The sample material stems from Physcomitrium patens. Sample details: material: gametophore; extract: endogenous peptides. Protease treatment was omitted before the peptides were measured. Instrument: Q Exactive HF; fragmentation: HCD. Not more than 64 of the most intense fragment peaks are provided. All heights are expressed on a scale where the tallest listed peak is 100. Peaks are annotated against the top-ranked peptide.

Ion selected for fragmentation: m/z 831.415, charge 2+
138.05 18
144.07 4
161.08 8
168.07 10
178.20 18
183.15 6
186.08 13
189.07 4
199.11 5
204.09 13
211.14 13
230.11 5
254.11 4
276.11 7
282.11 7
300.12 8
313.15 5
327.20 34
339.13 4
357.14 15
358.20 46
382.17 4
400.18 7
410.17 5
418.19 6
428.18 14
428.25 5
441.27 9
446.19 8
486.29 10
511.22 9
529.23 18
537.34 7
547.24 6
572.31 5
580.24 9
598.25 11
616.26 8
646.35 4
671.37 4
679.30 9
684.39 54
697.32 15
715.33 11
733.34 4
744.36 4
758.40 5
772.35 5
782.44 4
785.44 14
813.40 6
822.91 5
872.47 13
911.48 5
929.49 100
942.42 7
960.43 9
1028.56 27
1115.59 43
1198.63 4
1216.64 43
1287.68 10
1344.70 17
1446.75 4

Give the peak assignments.
y3 358.20 | y4 486.29 | y6 684.39 | y7 785.44 | y8 872.47 | y9 929.49 | y10 1028.56 | y11 1115.59 | y12 1216.64 | y13 1287.68 | y14 1344.70 | b5 446.19 | b6 547.24 | b8 733.34 | y9-H2O 911.48 | y12-H2O 1198.63 | b3-H2O 300.12 | b4-H2O 357.14 | b5-H2O 428.18 | b6-H2O 529.23 | b7-H2O 616.26 | b8-H2O 715.33 | b9-H2O 772.35 | b11-H2O 960.43 | a5 418.19 | internal PL-CO 183.15 | internal TP 199.11 | internal PL 211.14 | internal TGA 230.11 | internal PTK 327.20 | internal TPTK 428.25 | internal PTKPL 537.34

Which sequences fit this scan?
ESTGATSVGSTPTKPLE
Reliability: very strong
Lower-ranked matches: none

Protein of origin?
Sec-independent protein translocase protein TATB, chloroplastic (LOC112293463, A9U0H1), residues 273 to 289.

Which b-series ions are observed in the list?
b5, b6 and b8.

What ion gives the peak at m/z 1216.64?
m/z 1216.64 is assigned as y12, that is, the last 12 residues (TSVGSTPTKPLE), charge 1+.

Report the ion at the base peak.
m/z 929.49: y9, the last 9 residues (GSTPTKPLE), charge 1+.